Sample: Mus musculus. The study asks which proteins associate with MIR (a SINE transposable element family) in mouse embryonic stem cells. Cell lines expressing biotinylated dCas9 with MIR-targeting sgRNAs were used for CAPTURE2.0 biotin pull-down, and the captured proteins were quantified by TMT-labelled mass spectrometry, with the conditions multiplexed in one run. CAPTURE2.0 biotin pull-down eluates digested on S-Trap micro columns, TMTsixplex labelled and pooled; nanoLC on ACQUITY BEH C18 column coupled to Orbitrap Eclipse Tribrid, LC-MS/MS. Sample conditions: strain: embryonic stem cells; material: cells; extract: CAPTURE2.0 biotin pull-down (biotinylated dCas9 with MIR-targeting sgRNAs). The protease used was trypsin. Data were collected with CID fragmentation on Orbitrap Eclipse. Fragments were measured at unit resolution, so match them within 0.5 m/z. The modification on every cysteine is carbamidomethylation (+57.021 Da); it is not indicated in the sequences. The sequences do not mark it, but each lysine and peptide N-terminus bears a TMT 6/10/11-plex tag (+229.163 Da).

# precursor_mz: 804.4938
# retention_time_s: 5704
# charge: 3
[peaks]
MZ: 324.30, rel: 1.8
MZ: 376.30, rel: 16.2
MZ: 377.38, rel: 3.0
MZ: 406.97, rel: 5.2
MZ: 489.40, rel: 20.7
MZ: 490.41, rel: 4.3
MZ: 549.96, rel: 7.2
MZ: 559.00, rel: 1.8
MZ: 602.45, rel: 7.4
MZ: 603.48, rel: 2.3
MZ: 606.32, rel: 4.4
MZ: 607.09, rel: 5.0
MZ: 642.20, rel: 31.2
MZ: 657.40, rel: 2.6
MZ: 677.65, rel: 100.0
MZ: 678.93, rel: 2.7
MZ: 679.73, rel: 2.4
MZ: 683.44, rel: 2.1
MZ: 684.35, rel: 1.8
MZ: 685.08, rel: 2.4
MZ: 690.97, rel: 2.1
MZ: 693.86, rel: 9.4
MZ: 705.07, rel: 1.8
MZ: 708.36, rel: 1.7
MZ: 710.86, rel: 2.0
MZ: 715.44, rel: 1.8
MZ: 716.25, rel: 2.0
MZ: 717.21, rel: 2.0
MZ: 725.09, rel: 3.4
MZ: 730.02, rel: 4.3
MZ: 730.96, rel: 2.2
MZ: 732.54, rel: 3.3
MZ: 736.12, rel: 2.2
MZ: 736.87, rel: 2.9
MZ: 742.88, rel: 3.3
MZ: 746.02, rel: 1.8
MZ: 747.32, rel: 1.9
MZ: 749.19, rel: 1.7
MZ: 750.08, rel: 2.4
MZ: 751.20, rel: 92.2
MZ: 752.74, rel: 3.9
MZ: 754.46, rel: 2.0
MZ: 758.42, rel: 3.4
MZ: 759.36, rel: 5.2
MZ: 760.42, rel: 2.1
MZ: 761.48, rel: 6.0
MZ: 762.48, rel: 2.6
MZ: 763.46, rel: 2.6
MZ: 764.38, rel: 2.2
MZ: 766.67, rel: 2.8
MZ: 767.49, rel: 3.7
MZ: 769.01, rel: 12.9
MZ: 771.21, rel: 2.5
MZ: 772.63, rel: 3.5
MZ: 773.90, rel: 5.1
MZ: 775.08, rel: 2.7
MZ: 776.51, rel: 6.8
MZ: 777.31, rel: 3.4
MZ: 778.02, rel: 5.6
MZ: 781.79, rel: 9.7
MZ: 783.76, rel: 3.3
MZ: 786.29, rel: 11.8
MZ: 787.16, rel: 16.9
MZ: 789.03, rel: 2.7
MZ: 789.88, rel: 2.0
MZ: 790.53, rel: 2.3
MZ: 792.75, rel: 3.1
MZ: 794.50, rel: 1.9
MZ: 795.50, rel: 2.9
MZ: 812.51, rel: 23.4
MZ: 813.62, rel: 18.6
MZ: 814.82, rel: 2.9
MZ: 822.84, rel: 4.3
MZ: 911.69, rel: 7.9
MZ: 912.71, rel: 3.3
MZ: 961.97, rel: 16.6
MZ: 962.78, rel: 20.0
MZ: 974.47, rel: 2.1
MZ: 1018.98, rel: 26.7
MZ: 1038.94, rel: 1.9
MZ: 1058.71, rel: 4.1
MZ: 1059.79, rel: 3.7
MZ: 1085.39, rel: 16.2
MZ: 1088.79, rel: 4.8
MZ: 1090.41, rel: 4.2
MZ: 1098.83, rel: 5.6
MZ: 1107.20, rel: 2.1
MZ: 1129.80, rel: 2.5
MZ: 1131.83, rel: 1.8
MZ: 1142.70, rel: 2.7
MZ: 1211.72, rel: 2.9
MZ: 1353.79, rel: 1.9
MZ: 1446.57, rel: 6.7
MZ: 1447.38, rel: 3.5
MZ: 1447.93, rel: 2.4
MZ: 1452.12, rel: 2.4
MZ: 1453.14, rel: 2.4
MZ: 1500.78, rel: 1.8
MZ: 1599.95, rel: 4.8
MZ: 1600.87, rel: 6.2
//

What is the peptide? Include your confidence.
ELLDGNQVLAAFVPLLLK [0.99]

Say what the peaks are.
- 376.30: y1+ +K
- 489.40: y2+ +L
- 602.45: y3+ +L
- 812.51: y5+ +PL
- 911.69: y6+ +V
- 1058.71: y7+ +F
- 1129.80: y8+ +A
- 771.21: y12++
- 1211.72: b9+
- 642.20: b10++ +A
- 1353.79: b11+ +A
- 677.65: b11++
- 1500.78: b12+ +F
- 751.20: b12++
- 1599.95: b13+ +V
- 1018.98: b17++
- 961.97: b16++ or y16-H2O++
- 377.38: y1+ isotope
- 490.41: y2+ isotope
- 603.48: y3+ isotope
- 912.71: y6+ isotope